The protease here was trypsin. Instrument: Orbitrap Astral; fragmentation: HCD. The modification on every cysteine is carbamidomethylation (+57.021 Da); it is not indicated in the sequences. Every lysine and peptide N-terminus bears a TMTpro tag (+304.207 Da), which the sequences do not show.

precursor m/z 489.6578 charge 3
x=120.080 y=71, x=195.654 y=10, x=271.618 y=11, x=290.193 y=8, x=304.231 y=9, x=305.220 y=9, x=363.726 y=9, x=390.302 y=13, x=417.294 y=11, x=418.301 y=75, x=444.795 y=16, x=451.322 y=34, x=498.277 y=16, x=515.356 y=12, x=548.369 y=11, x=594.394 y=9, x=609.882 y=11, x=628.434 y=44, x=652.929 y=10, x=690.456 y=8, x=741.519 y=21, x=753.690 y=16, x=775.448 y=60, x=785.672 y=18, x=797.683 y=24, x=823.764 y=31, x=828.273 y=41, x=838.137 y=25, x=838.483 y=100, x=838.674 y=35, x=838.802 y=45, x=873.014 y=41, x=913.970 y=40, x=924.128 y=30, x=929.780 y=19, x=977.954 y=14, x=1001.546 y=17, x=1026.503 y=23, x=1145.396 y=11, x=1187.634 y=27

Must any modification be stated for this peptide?
No, nothing to report.

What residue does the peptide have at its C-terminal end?
Lysine (K)

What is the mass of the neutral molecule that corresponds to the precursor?
1465.952 Da, calculated as (m/z − 1.00728) × 3.

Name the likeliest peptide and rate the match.
IPLIFQK, confident, 99%

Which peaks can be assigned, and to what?
418.30: b1
120.08: imm F
628.43: b3
451.32: y1
741.52: b4
390.30: a1
515.36: b2
363.73: y3^2+
290.19: y2^2+

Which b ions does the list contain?
b1, b2, b3 and b4.

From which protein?
Rho GTPase-activating protein 18 (ARHGAP18, Q8N392), residues 342 to 348.

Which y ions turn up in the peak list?
y1, y2 and y3.

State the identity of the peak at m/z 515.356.
m/z: 515.356 | Ion: b2 | Description: the first 2 residues (IP), charge 1+